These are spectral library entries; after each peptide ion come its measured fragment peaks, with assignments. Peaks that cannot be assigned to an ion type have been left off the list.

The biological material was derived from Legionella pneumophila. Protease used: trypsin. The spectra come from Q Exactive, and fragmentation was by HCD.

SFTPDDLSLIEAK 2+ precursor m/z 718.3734
102.056: 8 [Imm-E]
120.081: 100 [Imm-F]
129.103: 23 [y1-H2O]
147.113: 18 [y1]
200.140: 24 [y2-H2O]
201.124: 18 [y2-NH3]
207.113: 58 [a2]
218.150: 14 [y2]
235.108: 55 [b2]
328.114: 11 [int. PDD]
329.182: 8 [y3-H2O]
336.156: 17 [b3]
460.279: 8 [y4]
550.796: 24 [y10²⁺]
601.320: 8 [y11²⁺]
660.394: 14 [y6]
773.479: 9 [y7]
888.506: 21 [y8]
1003.532: 14 [y9]
1100.586: 50 [y10]
1201.633: 8 [y11]
Certainty: confident, 99%

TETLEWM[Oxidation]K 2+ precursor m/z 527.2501
101.108: 4 [Imm-K]
102.055: 8 [Imm-E]
104.053: 8 [Imm-M]
129.102: 47 [y1-H2O]
130.086: 8 [y1-NH3]
147.113: 17 [y1]
159.092: 4 [Imm-W]
203.103: 100 [a2]
213.087: 6 [b2-H2O]
230.150: 7 [y2-CH4SO]
231.097: 61 [b2]
294.148: 19 [y2]
314.134: 9 [b3-H2O]
332.145: 11 [b3]
344.181: 7 [int. ETL]
416.229: 10 [y3-CH4SO]
480.227: 25 [y3]
530.261: 5 [int. TLEW]
545.271: 11 [y4-CH4SO]
591.259: 7 [y4-H2O]
609.270: 25 [y4]
658.355: 10 [y5-CH4SO]
722.354: 15 [y5]
759.403: 46 [y6-CH4SO]
823.402: 46 [y6]
Certainty: confident, 99%

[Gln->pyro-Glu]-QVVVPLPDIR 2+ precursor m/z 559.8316
101.071: 2 [Imm-Q]
169.133: 1 [int. VP-CO]
175.119: 6 [y1]
183.113: 1 [a2]
183.149: 15 [int. PL-CO]
185.092: 2 [int. PD-CO]
197.128: 3 [int. VP]
211.108: 1 [b2]
211.144: 9 [int. PL]
213.087: 1 [int. PD]
282.181: 10 [a3]
288.203: 46 [y2]
310.176: 30 [b3]
326.171: 1 [int. LPD]
355.713: 5 [y6²⁺]
381.249: 7 [a4]
409.244: 5 [b4]
423.223: 2 [int. PLPD]
483.256: 3 [y4-NH3]
500.282: 23 [y4]
613.367: 3 [y5]
693.393: 2 [y6-NH3]
710.420: 100 [y6]
809.488: 3 [y7]
Certainty: confident, 99%